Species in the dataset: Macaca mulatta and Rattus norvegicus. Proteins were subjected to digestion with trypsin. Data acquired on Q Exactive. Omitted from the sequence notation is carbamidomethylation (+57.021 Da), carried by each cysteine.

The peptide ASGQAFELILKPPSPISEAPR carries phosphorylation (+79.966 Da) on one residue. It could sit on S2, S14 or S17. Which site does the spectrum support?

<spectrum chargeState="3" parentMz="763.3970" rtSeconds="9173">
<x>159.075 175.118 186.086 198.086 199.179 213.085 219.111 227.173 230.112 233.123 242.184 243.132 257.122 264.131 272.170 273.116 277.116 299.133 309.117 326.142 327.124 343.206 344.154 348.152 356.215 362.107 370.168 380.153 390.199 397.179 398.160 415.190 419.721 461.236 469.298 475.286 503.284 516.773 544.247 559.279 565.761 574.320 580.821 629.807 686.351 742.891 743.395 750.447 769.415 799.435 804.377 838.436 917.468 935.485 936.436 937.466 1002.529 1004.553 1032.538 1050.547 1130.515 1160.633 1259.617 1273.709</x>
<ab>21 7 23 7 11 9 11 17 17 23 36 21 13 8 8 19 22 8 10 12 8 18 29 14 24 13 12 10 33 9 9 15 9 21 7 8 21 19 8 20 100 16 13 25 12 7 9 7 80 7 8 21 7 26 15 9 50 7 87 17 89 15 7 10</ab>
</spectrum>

Localization to S14 is in line with y5 at 559.279 and y7 at 769.415; localization to S17 is not. Judged by b4 at 344.154, y10^2 at 565.761 and y10 at 1130.515, the fit is to S14 and not to S2. With the modification at S14, the peptide reads ASGQAFELILKPPS[+79.9663]PISEAPR.

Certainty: firm, 99%
Assigned peaks: [(565.761, "y10^2"), (1130.515, "y10"), (1032.538, "y10-H3PO4"), (769.415, "y7"), (242.184, "internal LK"), (390.199, "internal FEL"), (344.154, "b4"), (935.485, "y9-H3PO4"), (629.807, "y11^2"), (356.215, "internal ELI"), (186.086, "internal GQ"), (277.116, "internal FE"), (461.236, "internal AFEL"), (159.075, "b2"), (838.436, "y8-H3PO4"), (243.132, "internal EL"), (503.284, "internal FELI"), (559.279, "y5"), (516.773, "y10-H3PO4^2"), (273.116, "internal SGQ"), (343.206, "y3"), (227.173, "internal LI"), (415.190, "b5"), (1160.633, "y11-H3PO4"), (348.152, "internal AFE"), (362.107, "internal PPS[+79.9663]"), (580.821, "y11-H3PO4^2"), (257.122, "internal GQA"), (326.142, "b4-H2O"), (686.351, "y12^2"), (199.179, "internal LI-CO"), (219.111, "internal AF"), (1273.709, "y12-H3PO4"), (743.395, "y13^2 M+1"), (419.721, "y8-H3PO4^2"), (397.179, "b5-H2O"), (398.160, "b5-NH3"), (327.124, "b4-NH3"), (272.170, "y2"), (804.377, "b8"), (544.247, "b6-H2O"), (750.447, "y14-H3PO4^2"), (742.891, "y13^2"), (198.086, "b3-H2O"), (469.298, "internal ELIL"), (799.435, "y14^2"), (917.468, "b9"), (175.118, "y1")]